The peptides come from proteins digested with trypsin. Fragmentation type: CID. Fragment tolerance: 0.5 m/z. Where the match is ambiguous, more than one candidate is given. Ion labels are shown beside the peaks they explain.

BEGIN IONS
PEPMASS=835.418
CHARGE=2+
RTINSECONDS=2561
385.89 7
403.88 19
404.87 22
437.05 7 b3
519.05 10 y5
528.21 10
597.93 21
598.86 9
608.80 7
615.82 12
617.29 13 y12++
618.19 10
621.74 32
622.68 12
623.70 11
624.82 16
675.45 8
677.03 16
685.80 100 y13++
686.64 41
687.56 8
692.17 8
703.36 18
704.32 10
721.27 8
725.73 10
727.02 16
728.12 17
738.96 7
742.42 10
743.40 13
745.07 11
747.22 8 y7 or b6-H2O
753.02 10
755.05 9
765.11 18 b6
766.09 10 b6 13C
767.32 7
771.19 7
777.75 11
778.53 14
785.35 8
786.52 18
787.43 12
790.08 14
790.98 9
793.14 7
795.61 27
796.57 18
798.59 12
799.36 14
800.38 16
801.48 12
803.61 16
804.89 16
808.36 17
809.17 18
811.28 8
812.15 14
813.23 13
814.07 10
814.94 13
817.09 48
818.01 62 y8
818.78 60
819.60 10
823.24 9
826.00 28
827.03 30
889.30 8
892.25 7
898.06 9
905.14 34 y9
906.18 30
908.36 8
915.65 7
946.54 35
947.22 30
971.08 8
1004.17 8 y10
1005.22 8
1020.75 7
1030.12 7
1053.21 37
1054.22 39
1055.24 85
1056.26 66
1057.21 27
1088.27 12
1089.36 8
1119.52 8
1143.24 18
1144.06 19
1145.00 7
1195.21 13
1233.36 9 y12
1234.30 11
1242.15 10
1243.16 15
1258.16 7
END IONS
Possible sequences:
1) WLHDNVSAEVAATTR (99%)
Mods: none | Molecular formula: C72H112N22O24 | Theoretical neutral mass: 1668.8220 Da | Cleavages seen: 6 of 14 | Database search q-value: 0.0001 | Residues the ladder does not order: W1-L2, D4-N5, A8-V10, A11-R15